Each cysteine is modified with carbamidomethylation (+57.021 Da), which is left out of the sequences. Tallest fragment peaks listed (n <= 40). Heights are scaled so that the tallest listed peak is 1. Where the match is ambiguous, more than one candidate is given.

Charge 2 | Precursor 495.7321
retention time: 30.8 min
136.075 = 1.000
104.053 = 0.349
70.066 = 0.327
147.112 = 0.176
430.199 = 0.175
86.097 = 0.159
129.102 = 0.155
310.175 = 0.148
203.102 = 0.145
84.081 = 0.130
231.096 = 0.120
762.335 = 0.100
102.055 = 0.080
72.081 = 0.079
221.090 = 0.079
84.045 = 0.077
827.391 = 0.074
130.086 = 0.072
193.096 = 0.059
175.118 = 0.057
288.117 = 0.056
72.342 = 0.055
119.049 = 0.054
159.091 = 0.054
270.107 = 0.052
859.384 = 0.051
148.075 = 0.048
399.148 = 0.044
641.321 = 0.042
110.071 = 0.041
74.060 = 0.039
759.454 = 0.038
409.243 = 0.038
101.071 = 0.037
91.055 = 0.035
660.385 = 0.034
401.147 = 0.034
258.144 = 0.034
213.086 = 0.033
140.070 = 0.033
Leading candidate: YGETMVYK, 99%
Formula: C45H67N9O14S; Mass error: -3.2 ppm; Cleavages seen: 6 of 7; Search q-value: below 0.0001; Protein match: Penicillin-binding protein 1A (mrcA, A0A0K2GID9); Location: 292-299; Measured neutral mass: 989.450 Da
Annotation: 147.112 is y(1); 310.175 is y(2); 409.243 is y(3); 641.321 is y(5); 827.391 is y(7); 221.090 is b(2); 129.102 is y(1)-H2O; 130.086 is y(1)-NH3; 193.096 is a(2); 203.102 is int(ET-CO); 213.086 is int(ET-H2O); 231.096 is int(ET); 270.107 is int(GET-H2O); 288.117 is int(GET); 72.081 is immonium V; 74.060 is immonium T; 84.045 is immonium E-H2O; 84.081 is immonium K-NH3; 102.055 is immonium E; 104.053 is immonium M; 136.075 is immonium Y

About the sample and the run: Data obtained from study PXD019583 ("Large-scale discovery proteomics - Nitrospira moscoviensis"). Material from Nitrospira moscoviensis was analysed. Experimental condition: run type: fraction series; strain: M-1; genome: NZ_CP011801.1; material: cells; medium: NOB mineral salts medium with nitrite; setting: membrane bioreactor, steady state; extract: soluble protein fraction, high pH reversed-phase fractionated; fraction: high pH fraction 8. Enzyme: trypsin. Acquired on Q Exactive.